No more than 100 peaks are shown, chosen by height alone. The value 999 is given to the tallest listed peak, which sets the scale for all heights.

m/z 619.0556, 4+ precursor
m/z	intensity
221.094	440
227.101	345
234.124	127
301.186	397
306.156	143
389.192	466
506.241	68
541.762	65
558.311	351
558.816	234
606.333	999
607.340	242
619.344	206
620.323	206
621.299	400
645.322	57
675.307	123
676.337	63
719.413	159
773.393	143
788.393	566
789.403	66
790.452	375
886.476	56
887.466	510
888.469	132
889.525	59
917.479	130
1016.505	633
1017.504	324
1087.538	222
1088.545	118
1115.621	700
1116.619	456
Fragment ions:
301.186 y3
606.333 y6
719.413 y7
790.452 y8
889.525 y9
1115.621 y11
558.311 y11++
773.393 y15-NH3++
227.101 internal PE
306.156 internal PAH
607.340 internal PEVALP
558.816 y11++ M+1
1116.619 y11 M+1
Shortlist:
#1 YSDNGTSVSSVNFPEVALPAHPGK [0.90]
Modified residues: none
Formula: C109H165N29O37
Backbone bonds with an ion: 6 of 23
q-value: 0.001
Source protein: D-3-phosphoglycerate dehydrogenase (serA, Q88CM5)
Location: 315-338
Species: Pseudomonas putida
Order taken from the database: Y1-F13, P14-E15, P19-H21, P22-K24

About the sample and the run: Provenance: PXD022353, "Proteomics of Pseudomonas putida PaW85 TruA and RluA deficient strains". The origin of the sample is Pseudomonas putida KT2440. The digestion used trypsin. The measurements were made on LTQ Orbitrap XL.